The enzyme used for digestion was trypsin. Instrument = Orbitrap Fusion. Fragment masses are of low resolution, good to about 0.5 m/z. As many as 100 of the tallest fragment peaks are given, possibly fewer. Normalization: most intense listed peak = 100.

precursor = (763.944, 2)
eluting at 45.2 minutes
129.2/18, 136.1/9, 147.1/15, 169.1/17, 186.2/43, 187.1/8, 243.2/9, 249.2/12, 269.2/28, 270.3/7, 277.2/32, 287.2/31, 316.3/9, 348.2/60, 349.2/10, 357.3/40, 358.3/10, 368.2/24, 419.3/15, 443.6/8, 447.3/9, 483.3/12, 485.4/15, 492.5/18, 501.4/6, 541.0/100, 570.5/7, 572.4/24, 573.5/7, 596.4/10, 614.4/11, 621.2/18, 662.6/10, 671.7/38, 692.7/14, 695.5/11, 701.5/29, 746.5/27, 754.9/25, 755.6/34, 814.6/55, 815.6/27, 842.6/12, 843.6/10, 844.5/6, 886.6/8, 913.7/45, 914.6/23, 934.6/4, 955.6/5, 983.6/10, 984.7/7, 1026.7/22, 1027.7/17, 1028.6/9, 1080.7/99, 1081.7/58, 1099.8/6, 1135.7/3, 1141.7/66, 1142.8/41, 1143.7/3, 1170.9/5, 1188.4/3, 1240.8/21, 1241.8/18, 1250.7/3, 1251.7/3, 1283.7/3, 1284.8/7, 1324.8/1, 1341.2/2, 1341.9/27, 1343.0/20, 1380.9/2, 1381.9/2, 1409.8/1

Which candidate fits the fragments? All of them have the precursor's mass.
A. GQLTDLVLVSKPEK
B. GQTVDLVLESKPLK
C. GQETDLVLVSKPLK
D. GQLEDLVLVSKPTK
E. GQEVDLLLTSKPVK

B, peptide GQTVDLVLESKPLK. Number of matched b and y ions: 9 for A, 20 for B, 10 for C, 10 for D and 7 for E.

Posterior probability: 99%
Assigned peaks: y1-H2O (129.2) | y1 (147.1) | b2-NH3 (169.1) | b2 (186.2) | y2-NH3 (243.2) | b3-H2O (269.2) | b3 (287.2) | y3 (357.3) | b4-H2O (368.2) | b5-H2O (483.3) | y4 (485.4) | b5 (501.4) | y5 (572.4) | y5 isotope (573.5) | b6-H2O (596.4) | b6 (614.4) | y11++ (621.2) | y12-H2O++ (662.6) | y12++ (671.7) | b7-H2O (695.5) | y6 (701.5) | parent-H2O++ (754.9) | y7 (814.6) | y7 isotope (815.6) | y8 (913.7) | y8 isotope (914.6) | b9 (955.6) | y9 (1026.7) | y9 isotope (1027.7) | y10 (1141.7) | y10 isotope (1142.8) | y11 (1240.8) | y11 isotope (1241.8) | b12-NH3 (1250.7) | y12-NH3 (1324.8) | y12 (1341.9) | y12 isotope (1343.0) | b13 (1380.9)